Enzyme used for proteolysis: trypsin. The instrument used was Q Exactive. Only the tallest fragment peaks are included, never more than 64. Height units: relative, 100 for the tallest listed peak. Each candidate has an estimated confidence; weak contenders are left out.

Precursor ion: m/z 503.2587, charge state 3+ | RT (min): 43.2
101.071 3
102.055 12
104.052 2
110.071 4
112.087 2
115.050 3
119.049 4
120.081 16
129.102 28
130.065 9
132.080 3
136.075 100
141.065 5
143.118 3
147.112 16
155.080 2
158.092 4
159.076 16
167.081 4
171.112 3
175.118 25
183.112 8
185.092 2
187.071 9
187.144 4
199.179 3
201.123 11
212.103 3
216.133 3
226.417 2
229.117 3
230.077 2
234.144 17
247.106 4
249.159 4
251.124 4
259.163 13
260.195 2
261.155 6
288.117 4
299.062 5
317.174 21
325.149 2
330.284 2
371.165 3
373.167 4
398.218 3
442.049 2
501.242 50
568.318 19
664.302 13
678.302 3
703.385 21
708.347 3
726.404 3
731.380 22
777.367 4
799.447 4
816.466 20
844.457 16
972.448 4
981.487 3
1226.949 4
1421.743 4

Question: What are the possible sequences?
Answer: RPSGLGYLYPNDR
ID confidence: secure, 99%

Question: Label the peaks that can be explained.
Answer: 175.118 [y1+], 501.242 [y4+], 251.124 [y4++], 664.302 [y5+], 568.318 [b6+], 731.380 [b7+], 844.457 [b8+], 158.092 [y1-NH3+], 703.385 [a7+], 816.466 [a8+], 143.118 [internal GL-CO], 167.081 [internal PS-H2O], 171.112 [internal GL], 185.092 [internal PS], 212.103 [internal PN], 230.077 [internal ND], 112.087 [imm(R-NH3)], 136.075 [imm(Y)]

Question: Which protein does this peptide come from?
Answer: Uncharacterized protein (HMPREF9195_01376, A0AA87NRL0, Treponema medium), residues 298 to 310.

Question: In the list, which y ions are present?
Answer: y1, y4 and y5.

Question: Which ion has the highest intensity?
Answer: m/z 136.075 is identified as imm(Y), representing the immonium ion of tyrosine.

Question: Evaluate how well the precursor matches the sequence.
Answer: theoretical_mz=503.2599; error=-2.4 ppm.